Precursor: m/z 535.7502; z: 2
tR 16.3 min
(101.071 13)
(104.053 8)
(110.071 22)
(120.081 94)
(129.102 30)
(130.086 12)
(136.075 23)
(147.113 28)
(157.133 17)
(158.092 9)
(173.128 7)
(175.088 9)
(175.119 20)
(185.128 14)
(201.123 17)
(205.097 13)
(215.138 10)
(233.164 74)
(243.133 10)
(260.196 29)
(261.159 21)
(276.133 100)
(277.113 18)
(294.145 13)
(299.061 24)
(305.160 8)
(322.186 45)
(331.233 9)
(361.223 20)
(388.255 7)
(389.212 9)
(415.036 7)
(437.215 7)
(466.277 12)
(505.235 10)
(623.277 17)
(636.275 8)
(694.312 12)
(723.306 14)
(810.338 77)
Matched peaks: 175.119 (y1), 505.235 (y4), 636.275 (y5), 723.306 (y6), 810.338 (y7), 261.159 (b2), 158.092 (y1-NH3), 233.164 (a2), 104.053 (imm M), 120.081 (imm F)
Candidates: {"FLSSMESNR": "99%"}
PTMs: none
Formula: C44H71N13O16S
Monoisotopic mass: 1069.4862 Da
Bonds covered: 5 of 8
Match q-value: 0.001
Precursor neutral mass: 1069.486 Da
Order not fixed by the main ion series: F1-L2, E6-N8

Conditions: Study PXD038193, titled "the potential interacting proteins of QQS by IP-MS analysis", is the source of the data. The sample derives from Arabidopsis thaliana. Experimental condition: material: anthers; time: flower stage 12-15; genotype: wild type; extract: anti-FLAG immunoprecipitation. Digestion was done with trypsin. Precursors were fragmented using HCD; instrument: LTQ.